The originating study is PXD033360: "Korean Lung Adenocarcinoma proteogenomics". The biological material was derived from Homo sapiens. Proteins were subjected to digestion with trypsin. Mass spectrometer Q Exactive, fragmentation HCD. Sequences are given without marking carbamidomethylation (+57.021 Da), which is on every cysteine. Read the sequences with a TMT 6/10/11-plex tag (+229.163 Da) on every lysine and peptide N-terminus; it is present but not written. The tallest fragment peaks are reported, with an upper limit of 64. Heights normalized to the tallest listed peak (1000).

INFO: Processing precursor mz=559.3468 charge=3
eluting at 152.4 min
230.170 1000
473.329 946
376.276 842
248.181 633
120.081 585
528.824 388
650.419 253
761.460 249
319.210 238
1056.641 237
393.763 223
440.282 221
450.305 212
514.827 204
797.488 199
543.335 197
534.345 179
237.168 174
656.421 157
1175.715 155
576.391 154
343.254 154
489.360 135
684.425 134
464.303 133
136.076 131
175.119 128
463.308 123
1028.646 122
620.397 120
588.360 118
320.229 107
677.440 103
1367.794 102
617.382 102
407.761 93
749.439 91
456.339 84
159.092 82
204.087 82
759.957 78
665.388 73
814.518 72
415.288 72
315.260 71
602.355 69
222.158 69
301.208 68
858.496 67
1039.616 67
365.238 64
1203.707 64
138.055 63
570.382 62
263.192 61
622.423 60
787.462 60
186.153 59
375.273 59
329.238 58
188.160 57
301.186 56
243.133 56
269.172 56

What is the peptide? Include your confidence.
ARPLFLEFPK (almost certain)

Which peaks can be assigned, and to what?
Imm-F	120.08
whole tag	230.17
y2(2+)	237.17
int LE	243.13
b3-NH3(2+)	269.17
b1	301.21
y1	376.28
b5(2+)	407.76
b2-NH3	440.28
b6(2+)	464.30
y2	473.33
b7(2+)	528.82
b8(2+)	602.36
y3	620.40
b4-NH3	650.42
y4	749.44
b5-NH3	797.49
b5	814.52
a7	1028.65
b7-NH3	1039.62
b7	1056.64
a8	1175.72
b8	1203.71

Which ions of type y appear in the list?
y1, y2, y3 and y4.

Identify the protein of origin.
Lysosomal alpha-glucosidase (GAA, P10253), residues 724 to 733.

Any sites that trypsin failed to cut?
No.